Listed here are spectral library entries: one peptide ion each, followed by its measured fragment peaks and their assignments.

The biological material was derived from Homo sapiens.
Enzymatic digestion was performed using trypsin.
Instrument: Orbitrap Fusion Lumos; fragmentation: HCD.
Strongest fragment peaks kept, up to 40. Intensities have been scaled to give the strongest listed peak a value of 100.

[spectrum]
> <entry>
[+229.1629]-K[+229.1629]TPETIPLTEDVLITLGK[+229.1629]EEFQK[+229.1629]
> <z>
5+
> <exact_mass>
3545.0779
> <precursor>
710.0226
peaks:
- 120.080:26 F immonium
- 178.324:28
- 230.170:20 tag ion
- 231.097:9 internal ET
- 376.186:13
- 376.277:32 y_1
- 477.323:33
- 508.314:10 b_5^2+
- 556.262:13 internal PLTED
- 564.855:65 b_6^2+
- 662.387:65 y_7^2+
- 669.923:35 b_8^2+
- 696.389:11
- 701.405:28
- 718.928:29 y_8^2+
- 720.442:12 b_9^2+
- 750.427:13
- 769.452:59 y_9^2+
- 769.938:58
- 770.428:10
- 788.461:12
- 800.470:12
- 817.460:9
- 819.454:20
- 825.992:37 y_10^2+
- 826.480:49
- 842.482:100 b_11^2+
- 857.491:48
- 869.150:11
- 869.487:43
- 882.533:20 y_11^2+
- 883.981:18
- 892.015:31 b_12^2+
- 929.542:12
- 930.545:19
- 934.501:29
- 970.565:9
- 996.018:18
- 1124.585:21
- 1128.697:18 b_6
How sure: 99%

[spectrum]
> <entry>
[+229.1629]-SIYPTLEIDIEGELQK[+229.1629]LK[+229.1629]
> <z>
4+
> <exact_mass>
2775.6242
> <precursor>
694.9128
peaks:
- 136.075:7 Y immonium
- 178.321:7
- 201.123:13
- 215.139:9 internal TL
- 230.170:26 tag ion
- 243.134:15 internal LE
- 317.202:7 b_1
- 340.150:8 internal EID-18
- 358.161:8 internal EID
- 376.276:27 y_1
- 387.224:13
- 423.813:15 y_3^2+
- 429.768:8
- 430.285:32 b_2
- 443.766:20
- 487.842:21 y_4^2+
- 489.360:19 y_2
- 517.291:8
- 544.384:27 y_5^2+
- 565.355:8 a_3
- 593.350:89 b_3
- 608.906:11 y_6^2+
- 637.417:100 y_7^2+
- 692.933:12 y_8-18^2+
- 701.937:87 y_8^2+
- 720.363:10
- 747.425:8
- 758.479:49 y_9^2+
- 763.461:7
- 773.439:49 b_5-18
- 791.450:61 b_5
- 807.485:7 y_10-17^2+
- 815.992:78 y_10^2+
- 872.535:27 y_11^2+
- 904.534:32 b_6
- 937.055:14 y_12^2+
- 1033.576:55 b_7
- 1118.703:11
- 1247.744:7
- 1261.683:19 b_9
How sure: 99%